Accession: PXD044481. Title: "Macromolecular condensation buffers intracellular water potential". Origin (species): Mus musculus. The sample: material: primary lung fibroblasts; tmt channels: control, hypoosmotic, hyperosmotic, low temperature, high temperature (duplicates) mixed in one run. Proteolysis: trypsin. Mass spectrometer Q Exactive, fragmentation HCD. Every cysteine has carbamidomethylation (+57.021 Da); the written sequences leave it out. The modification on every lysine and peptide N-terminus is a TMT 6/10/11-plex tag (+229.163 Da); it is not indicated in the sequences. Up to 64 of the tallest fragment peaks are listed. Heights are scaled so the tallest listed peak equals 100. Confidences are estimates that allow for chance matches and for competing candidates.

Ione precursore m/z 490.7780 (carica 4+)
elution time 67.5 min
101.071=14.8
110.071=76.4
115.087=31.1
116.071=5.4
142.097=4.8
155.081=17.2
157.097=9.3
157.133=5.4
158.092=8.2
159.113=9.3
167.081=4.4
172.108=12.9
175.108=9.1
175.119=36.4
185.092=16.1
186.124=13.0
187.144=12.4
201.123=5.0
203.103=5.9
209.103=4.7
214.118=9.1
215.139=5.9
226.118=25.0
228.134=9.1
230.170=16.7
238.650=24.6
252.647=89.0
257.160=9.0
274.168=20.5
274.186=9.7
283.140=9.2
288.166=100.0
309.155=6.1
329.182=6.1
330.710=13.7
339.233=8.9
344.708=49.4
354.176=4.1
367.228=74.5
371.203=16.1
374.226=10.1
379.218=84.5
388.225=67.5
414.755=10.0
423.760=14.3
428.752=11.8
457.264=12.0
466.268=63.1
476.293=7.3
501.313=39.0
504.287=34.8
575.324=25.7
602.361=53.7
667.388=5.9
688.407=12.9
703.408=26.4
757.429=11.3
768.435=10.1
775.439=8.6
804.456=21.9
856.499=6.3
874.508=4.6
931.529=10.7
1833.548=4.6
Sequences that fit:
  HHALSVGPQTTTLNVR | confident
Modifications: only the fixed ones | Error: -1.2 ppm | Share of listed intensity explained: 86% | Cleavages seen: 14 of 15 | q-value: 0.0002 | From protein: Collagen alpha-1(XII) chain (Col12a1, Q60847) | Location: 377-392 | Observed mass: 1959.083 Da | Stretches of unproven order: P8-Q9
Explained peaks:
- 101.071: Imm-Q
- 110.071: Imm-H
- 155.081: internal GP
- 157.097: internal VG
- 158.092: y(1)-NH3
- 175.108: internal TT-CO
- 175.119: y(1)
- 185.092: internal TT-H2O
- 186.124: internal NV-CO
- 187.144: internal TL-CO
- 201.123: internal LS
- 203.103: internal TT
- 209.103: internal HA
- 214.118: internal NV
- 215.139: internal TL
- 226.118: internal PQ
- 228.134: internal LN
- 230.170: intact tag
- 252.647: b(2)^2
- 257.160: y(2)-NH3
- 274.186: y(2)
- 283.140: internal GPQ
- 288.166: b(3)^2
- 329.182: internal TLN
- 339.233: a(1)
- 344.708: b(4)^2
- 367.228: b(1)
- 371.203: y(3)-NH3
- 379.218: b(5)-H2O^2
- 388.225: y(3)
- 428.752: b(6)-H2O^2
- 457.264: b(7)-H2O^2
- 466.268: b(7)^2
- 476.293: a(2)
- 501.313: y(4)
- 504.287: b(2)
- 575.324: b(3)
- 602.361: y(5)
- 688.407: b(4)
- 703.408: y(6)
- 757.429: b(5)-H2O
- 775.439: b(5)
- 804.456: y(7)
- 856.499: b(6)-H2O
- 874.508: b(6)
- 931.529: b(7)